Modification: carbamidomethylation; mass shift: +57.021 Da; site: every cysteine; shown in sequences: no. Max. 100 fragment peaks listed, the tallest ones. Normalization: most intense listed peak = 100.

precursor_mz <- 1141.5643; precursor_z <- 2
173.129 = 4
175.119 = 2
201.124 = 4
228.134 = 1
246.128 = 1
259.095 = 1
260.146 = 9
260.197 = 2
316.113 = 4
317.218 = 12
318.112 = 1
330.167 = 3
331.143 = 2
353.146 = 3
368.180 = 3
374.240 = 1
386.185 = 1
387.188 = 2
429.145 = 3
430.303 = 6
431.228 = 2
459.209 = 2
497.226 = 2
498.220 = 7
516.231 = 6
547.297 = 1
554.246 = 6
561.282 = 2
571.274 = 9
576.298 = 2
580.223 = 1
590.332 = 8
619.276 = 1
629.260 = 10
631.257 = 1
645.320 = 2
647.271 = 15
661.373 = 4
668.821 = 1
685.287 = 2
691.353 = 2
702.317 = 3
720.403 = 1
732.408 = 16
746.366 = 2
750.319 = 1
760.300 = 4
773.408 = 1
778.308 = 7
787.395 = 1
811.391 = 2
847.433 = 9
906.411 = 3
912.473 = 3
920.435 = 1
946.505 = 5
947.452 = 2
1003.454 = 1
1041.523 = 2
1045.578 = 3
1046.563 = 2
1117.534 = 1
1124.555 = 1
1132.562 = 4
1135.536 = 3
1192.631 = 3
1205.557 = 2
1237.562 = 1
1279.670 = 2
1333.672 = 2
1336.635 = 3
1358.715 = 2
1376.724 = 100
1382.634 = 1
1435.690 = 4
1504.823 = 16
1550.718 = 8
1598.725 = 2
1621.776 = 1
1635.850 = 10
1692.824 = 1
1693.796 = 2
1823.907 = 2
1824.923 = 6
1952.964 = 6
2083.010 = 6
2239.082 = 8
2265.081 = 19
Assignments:
ion	m/z
y13	1376.724
y14	1504.823
y7	732.408
b6	647.271
y3	317.218
y15	1635.850
b6-H2O	629.260
y8	847.433
b14	1550.718
y5	590.332
b7	778.308
b5-H2O	498.220
b5	516.231
y18	1952.964
y4	430.303
y9	946.505
a2	173.129
b13	1435.690
int. EEG	316.113
b2	201.124
b7-H2O	760.300
y6	661.373
precursor-H2O 2+	1132.562
y11	1192.631
b12	1336.635
b3	330.167
y17 2+	912.473
b8	906.411
y10	1045.578
y19 2+	1041.523
int. PSFVVD	645.320
b15 2+	811.391
b4	459.209
y2	260.197
int. PSFV	431.228
y12	1279.670
int. CIG	331.143
y13-H2O	1358.715
y17	1823.907
b11	1237.562
b16	1692.824
int. EGM	318.112
int. EE	259.095
b15	1621.776
b11 2+	619.276
a7	750.319
b12 2+	668.821
b9	1003.454
Best candidate: SLEEGMMKPSFVVDAACIGLK [almost certain]
Mods: only the fixed ones; Matched intensity: 72%; Cleavages seen: 18 of 20; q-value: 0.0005; Source protein: Acyl-CoA synthetase short-chain family member 3, mitochondrial (NEMVEDRAFT_v1g158601, A7RH51); Precursor neutral mass: 2281.114 Da; Order taken from the database: S1-L2, L20-K21

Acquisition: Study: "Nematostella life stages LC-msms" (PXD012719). Origin (species): Nematostella vectensis. Proteins were proteolysed with trypsin. Which instrument? Q Exactive. Fragments with a clear isotope pattern were recalculated as singly charged ions.